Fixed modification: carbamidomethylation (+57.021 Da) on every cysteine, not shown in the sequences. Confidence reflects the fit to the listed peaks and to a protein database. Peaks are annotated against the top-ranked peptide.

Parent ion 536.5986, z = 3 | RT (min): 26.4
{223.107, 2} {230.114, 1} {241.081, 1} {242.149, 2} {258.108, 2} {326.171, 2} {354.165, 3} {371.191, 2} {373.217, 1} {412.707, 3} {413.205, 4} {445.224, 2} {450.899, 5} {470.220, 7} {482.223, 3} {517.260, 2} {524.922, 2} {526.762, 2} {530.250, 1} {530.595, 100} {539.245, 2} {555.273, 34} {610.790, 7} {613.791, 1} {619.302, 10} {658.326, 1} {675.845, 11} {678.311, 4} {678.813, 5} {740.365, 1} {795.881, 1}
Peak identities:
230.114 → a2
241.081 → b2-NH3
242.149 → internal LQ
258.108 → b2
354.165 → b3-NH3
371.191 → b3
373.217 → y3
412.707 → y6++
413.205 → y10+++
450.899 → y11+++
470.220 → y7++
482.223 → b4-NH3
526.762 → y8++
530.595 → prec-H2O+++
539.245 → b5-NH3
555.273 → y9++
610.790 → y10-NH3++
619.302 → y10++
675.845 → y11++
740.365 → y12++
Potential peptides: {"QELQGLDYCKPTR": "confident, 99%"}
Modified residues: only the fixed ones
Calculated mass: 1606.7773 Da
Matched intensity: 89%
Bonds covered: 8 of 12
Stretches of unproven order: Y8-K10, P11-R13

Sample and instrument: The sample: run type: standard. Fragmentation type: HCD. Source: synthetic peptides.